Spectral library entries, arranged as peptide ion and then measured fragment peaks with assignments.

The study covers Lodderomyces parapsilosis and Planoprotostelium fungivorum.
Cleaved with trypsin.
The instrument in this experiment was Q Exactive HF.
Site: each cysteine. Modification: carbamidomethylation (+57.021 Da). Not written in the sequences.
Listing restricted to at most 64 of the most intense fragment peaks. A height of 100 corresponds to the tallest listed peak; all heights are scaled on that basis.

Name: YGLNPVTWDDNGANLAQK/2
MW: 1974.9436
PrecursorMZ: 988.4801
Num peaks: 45
129.103 25 y1-18
130.087 20 y1-17
136.063 35
136.076 100 imm Y
143.118 28 internal GL-28
147.112 21 y1
152.057 45
169.134 65 internal PV-28
171.113 22 internal GL
182.114 17
197.128 61 internal PV
200.102 16 internal AQ
200.140 20 internal LN-28
216.406 28
221.092 79 b2
228.097 27
228.135 36 internal LN
240.133 20
257.162 21 y2-18
258.145 34 y2-17
260.139 22
280.166 30 internal PVT-18
285.158 26 internal GLN
290.115 17
298.175 30 internal PVT
311.172 17 internal NPV
319.108 19
320.123 16
334.175 27 b3
346.209 45 y3
403.198 49
448.219 42 b4
459.294 35 y4
501.249 19
528.247 23 b5-17
573.330 25 y5
627.324 16 b6-17
633.336 15
701.400 30 y7
754.289 17
815.433 28 y8
930.468 19 y9
1046.492 16 b9
1332.620 33 y12
1528.734 20 y14
Confidence: 99%

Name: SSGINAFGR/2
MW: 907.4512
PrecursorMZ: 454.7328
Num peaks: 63
120.081 21 imm F
129.066 19
129.102 2
136.076 10
143.118 44 internal GI-28
144.441 2
145.061 3 internal SG
147.076 26 a2
156.076 3
157.061 34 b2-18
158.092 18 y1-17
169.060 6
171.113 7 internal GI
172.108 3
175.071 13 b2
175.119 20 y1
186.087 13 internal NA
191.117 3
205.097 2 internal FG
207.125 2
212.139 2
213.123 2
214.082 46 b3-18
215.114 13 y2-17
217.348 3
217.369 2
222.124 2
228.134 3 internal IN
230.148 2
232.092 12 b3
232.139 15 y2
240.133 4
266.124 2
281.960 2
285.155 8 internal GIN
299.170 8 internal INA
302.839 2
316.130 2
317.182 9
328.199 3
333.156 7 internal NAF
345.172 2
356.193 5 internal GINA
362.182 14 y3-17
379.207 27 y3
390.174 2 internal NAFG
413.699 2
415.211 3
433.218 5 y4-17
443.208 2
450.246 40 y4
529.247 3
530.236 2
547.262 22 y5-17
564.288 100 y5
575.258 5
635.306 2
677.372 11 y6
717.366 4 y7-17
734.394 42 y7
778.354 2
821.423 5 y8
822.414 3
Confidence: 99%

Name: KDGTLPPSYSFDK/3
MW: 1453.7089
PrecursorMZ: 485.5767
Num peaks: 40
120.081 54 imm F
129.103 67 y1-18
130.086 38 y1-17
136.075 100 imm Y
143.544 15
146.096 18
147.112 30 y1
149.357 14
166.059 15
175.118 49
199.144 37
216.099 15
217.492 16
223.109 19
226.119 16 b2-18
244.130 46 b2
254.151 19
256.092 26
262.140 34 y2
274.186 14
302.834 17
341.184 17
357.214 23
384.191 23 b4-18
409.210 25 y3
417.172 14
421.700 18
487.291 22
496.240 50 y4
497.266 33 b5-18
515.281 58 b5
516.278 16
582.647 15
659.302 29 y5
744.396 16
746.333 22 y6
775.406 15
843.381 46 y7
939.301 16
1030.216 16
Confidence: 99%